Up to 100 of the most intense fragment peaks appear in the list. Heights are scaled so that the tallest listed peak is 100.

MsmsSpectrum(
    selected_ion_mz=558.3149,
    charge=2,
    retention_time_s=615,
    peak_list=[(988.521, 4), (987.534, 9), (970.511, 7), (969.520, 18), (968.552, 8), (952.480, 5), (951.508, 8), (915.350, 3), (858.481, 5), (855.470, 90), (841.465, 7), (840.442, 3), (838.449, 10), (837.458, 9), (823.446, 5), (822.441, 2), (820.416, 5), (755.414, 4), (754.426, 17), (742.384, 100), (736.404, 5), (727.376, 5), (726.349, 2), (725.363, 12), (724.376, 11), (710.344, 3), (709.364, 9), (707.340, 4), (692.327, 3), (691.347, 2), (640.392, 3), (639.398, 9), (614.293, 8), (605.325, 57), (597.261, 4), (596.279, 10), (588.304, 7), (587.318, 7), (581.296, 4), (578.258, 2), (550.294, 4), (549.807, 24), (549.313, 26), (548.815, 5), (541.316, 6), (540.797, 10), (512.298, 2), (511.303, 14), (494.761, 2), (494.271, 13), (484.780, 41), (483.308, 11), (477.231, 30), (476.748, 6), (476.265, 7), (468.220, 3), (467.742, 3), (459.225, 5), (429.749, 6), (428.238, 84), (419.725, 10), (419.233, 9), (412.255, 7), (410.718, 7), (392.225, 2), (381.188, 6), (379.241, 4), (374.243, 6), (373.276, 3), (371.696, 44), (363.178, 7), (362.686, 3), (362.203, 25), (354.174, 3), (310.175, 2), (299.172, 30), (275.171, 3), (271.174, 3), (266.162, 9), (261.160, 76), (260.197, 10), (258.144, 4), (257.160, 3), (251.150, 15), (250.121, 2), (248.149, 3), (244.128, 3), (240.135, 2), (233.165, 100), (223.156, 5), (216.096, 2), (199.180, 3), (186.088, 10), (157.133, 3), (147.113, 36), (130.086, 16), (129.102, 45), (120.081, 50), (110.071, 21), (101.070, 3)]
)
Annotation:
- immonium Q, 101.07
- immonium H, 110.07
- immonium F, 120.08
- y1-H2O, 129.10
- y1-NH3, 130.09
- y1, 147.11
- SQ internal, 216.10
- LH-CO internal, 223.16
- a2, 233.17
- KD internal, 244.13
- LH internal, 251.15
- y2-H2O, 257.16
- y2-NH3, 258.14
- b2, 261.16
- HK internal, 266.16
- y2, 275.17
- y3, 362.20
- y6-NH3++, 363.18
- y6++, 371.70
- b3, 374.24
- HKD internal, 381.19
- y7-H2O++, 419.23
- y7-NH3++, 419.73
- y7++, 428.24
- y4-H2O, 459.23
- HKDS internal, 468.22
- b8-NH3++, 476.75
- y4, 477.23
- a4, 483.31
- y8++, 484.78
- LHKD internal, 494.27
- b4, 511.30
- p-H2O++, 549.31
- y5-H2O, 587.32
- y5-NH3, 588.30
- y5, 605.33
- b5, 639.40
- y6-H2O, 724.38
- y6-NH3, 725.36
- y6, 742.38
- b6, 754.43
- b7-H2O, 823.45
- y7-H2O, 837.46
- y7-NH3, 838.45
- b7, 841.47
- y7, 855.47
- b8-H2O, 951.51
- y8, 968.55
- b8, 969.52
Candidate: FLLHKDSQK [firm]
PTMs: none; Elemental formula: C51H82N14O14; Calculated monoisotopic mass: 1114.6135 Da; Matched intensity: 80%; Bonds covered: 8 of 8; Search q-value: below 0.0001; Taxon: Cellulophaga lytica; Measured neutral mass: 1114.615 Da; Residues the ladder does not order: none

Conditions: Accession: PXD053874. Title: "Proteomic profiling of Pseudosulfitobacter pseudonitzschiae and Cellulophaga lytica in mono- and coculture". The study's record names Cellulophaga lytica and Pseudosulfitobacter pseudonitzschiae. Recorded for this sample: material: cells from agar colonies; medium: RMAR agar (1.2% agar). The peptides come from proteins digested with trypsin. Data were collected with HCD fragmentation on Orbitrap Exploris 480.